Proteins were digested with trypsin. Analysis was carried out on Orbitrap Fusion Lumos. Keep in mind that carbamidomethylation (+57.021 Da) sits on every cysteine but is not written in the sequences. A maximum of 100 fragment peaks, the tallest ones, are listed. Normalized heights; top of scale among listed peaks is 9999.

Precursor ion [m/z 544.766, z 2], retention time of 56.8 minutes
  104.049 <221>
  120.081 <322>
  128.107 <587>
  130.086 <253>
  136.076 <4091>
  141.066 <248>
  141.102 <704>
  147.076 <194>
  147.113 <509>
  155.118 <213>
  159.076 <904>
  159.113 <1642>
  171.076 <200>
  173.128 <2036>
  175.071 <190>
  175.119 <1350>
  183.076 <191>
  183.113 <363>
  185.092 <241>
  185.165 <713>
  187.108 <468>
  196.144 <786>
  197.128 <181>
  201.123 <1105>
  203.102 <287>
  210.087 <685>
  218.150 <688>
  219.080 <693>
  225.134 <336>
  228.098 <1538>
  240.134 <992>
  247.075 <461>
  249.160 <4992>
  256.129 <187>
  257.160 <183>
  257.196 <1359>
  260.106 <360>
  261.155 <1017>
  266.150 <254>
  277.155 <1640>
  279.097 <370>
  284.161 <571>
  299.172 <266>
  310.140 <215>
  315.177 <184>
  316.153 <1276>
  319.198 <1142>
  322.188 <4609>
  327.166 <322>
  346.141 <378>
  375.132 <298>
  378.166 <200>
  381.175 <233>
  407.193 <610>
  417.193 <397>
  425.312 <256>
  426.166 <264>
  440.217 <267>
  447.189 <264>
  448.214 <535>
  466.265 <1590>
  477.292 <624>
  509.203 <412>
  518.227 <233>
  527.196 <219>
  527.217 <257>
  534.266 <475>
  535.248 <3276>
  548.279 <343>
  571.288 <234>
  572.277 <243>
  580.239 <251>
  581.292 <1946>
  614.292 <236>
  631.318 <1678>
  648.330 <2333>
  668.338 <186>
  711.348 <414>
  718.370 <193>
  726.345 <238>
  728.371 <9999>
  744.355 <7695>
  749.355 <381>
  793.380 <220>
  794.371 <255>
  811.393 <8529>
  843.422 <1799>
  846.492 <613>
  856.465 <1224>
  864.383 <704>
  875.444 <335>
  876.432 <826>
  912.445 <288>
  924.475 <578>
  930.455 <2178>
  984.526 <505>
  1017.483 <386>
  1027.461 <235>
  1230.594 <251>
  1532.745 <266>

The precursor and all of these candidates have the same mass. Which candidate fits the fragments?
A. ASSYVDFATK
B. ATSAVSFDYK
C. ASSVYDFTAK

Answer: C
A count of matched b and y ions gives 8 for A, 3 for B and 10 for C.

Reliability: firm, 99%
Identified fragments: 744.355 (y6) | 136.076 (Imm-Y) | 930.455 (y8) | 581.292 (y5) | 843.422 (y7) | 466.265 (y4) | 228.098 (b3-H2O) | 319.198 (y3) | 201.123 (y2-NH3) | 159.076 (b2) | 218.150 (y2) | 147.113 (y1) | 1017.483 (y9) | 120.081 (Imm-F) | 327.166 (b4-H2O) | 912.445 (y8-H2O) | 426.166 (int YDF) | 130.086 (y1-NH3) | 141.066 (b2-H2O) | 726.345 (y6-H2O) | 378.166 (int VYD)
Another precursor seems to contribute: YIYLSGTDR, 2+, precursor 544.27. Ions: 175.119 (y1) | 277.155 (b2) | 440.217 (b3) | 448.214 (y4) | 535.248 (y5) | 648.330 (y6) | 811.393 (y7) | 924.475 (y8)